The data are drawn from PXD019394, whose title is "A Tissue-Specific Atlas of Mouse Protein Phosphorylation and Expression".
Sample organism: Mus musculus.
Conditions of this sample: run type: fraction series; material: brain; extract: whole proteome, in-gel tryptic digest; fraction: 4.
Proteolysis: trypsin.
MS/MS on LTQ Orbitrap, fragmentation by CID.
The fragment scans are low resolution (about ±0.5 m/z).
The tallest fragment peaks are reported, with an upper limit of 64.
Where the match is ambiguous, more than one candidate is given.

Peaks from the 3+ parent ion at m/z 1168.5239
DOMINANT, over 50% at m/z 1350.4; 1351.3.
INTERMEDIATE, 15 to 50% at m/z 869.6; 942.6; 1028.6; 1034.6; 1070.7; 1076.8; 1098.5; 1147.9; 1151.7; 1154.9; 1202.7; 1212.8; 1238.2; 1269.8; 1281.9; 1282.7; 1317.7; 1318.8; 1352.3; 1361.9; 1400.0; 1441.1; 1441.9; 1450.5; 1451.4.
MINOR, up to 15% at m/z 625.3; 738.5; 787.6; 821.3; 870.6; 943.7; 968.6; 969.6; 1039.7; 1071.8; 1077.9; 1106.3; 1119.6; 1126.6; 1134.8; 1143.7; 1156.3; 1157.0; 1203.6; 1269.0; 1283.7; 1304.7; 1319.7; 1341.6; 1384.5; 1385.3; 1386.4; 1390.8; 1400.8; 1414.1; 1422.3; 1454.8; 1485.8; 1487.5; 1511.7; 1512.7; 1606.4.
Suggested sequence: YIEQATVHSSMNEMLEEGHDYAVMLYTWR, almost certain
Molecular formula: C154H227N39O49S3; Error: -3.8 ppm; Protein: Cytoplasmic FMR1-interacting protein 2 (Cyfip2, Q5SQX6); Protein positions: 59-87; Species: Mus musculus; Observed mass: 3502.550 Da; Residues whose order the peaks leave open: Y1-I2, E3-Q4, S10-N12, E13-E17, L25-R29
Fragment annotation: 738.5 = y5, 869.6 = y6 +M, 968.6 = y7 +V, 1039.7 = y8 +A, 1202.7 = y9 +Y, 1317.7 = y10 +D, 1454.8 = y11 +H, 1511.7 = y12 +G, 1238.2 = y20++, 1281.9 = y21++ +S, 1350.4 = y22++ +H, 1400.0 = y23++ +V, 1450.5 = y24++ +T, 1485.8 = y25++ +A, 1076.8 = y27+++ +EQ, 942.6 = b8, 1361.9 = b12, 1151.7 = b20++, 1269.0 = b22++ +YA, 870.6 = y6 isotope, 943.7 = b8 isotope, 1203.6 = y9 isotope, 1512.7 = y12 isotope